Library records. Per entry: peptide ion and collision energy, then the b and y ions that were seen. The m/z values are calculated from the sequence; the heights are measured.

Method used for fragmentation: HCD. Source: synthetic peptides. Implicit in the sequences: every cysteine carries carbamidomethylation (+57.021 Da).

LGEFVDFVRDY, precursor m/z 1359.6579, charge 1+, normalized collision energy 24
453.209	3	y3
552.278	4	y4
661.319	3	b6
699.346	100	y5
808.388	4	b7
814.373	5	y6
907.456	5	b8
1060.510	27	y8
1063.557	15	b9
1178.584	33	b10
1189.552	7	y9

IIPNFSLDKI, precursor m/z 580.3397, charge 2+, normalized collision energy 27
132.102	2	y1
227.175	18	b2
260.197	3	y2
375.224	2	y3
467.256	100	y8^2
488.308	2	y4
523.798	2	y9^2
575.340	5	y5
722.408	9	y6
836.451	8	y7
933.504	88	y8

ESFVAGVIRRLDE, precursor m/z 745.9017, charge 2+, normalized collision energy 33
263.087	2	y2
364.150	34	b3
463.219	19	b4
479.277	3	y8^2
514.796	2	y9^2
532.273	6	y4
534.256	6	b5
558.320	8	b10^2
564.330	2	y10^2
591.277	4	b6
614.862	4	b11^2
637.864	4	y11^2
672.375	98	b12^2
681.380	100	y12^2
957.548	3	y8
959.531	2	b9
1028.585	4	y9

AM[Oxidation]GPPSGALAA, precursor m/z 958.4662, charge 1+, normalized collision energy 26
276.101	6	b3
373.154	5	b4
470.207	5	b5
557.239	19	b6
586.320	9	y7
614.260	21	b7
683.372	88	y8
685.297	50	b8
740.394	100	y9
798.381	81	b9
869.419	75	b10
887.429	5	y10